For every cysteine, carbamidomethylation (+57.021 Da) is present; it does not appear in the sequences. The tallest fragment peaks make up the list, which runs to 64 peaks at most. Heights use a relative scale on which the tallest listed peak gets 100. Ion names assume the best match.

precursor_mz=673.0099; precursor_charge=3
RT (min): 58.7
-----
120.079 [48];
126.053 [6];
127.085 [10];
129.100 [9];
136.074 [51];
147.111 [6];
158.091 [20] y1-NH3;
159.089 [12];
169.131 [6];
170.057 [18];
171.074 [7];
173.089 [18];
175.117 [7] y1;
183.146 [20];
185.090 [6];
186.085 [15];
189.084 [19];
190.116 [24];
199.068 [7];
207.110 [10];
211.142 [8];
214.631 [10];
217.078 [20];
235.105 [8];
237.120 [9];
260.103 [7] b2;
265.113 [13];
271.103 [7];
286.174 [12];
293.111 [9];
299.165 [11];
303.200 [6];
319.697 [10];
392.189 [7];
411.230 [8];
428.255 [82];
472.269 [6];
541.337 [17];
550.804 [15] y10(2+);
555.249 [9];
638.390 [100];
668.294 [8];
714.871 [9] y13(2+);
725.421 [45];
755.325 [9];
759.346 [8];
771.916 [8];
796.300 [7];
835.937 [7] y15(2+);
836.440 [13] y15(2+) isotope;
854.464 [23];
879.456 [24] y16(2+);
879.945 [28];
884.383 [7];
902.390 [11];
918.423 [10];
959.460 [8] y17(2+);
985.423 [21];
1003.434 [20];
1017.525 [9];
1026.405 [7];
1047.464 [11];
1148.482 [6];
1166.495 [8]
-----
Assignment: VCSELNVDGLRGDIVTNR
Probability: 90%
Elemental formula: C82H141N27O30S | Matched intensity: 11% | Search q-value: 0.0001 | Residues whose order the peaks leave open: E4-L5, N6-D8, G9-N17
Probably co-isolated: SESINHSFTYESPLPVGR, charge 3, m/z 674.00; its peaks: 217.078 = b2 | 428.255 = y4 | 541.337 = y5 | 638.390 = y6 | 668.294 = b6 | 725.421 = y7 | 755.325 = b7 | 854.464 = y8 | 902.390 = b8 | 1003.434 = b9 | 1017.525 = y9 | 1166.495 = b10

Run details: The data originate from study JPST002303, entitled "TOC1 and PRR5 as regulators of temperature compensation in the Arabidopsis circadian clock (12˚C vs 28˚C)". Sample from Arabidopsis thaliana. enzyme=trypsin. The peptide ions were fragmented by HCD; the mass spectrometer was Orbitrap Exploris 480.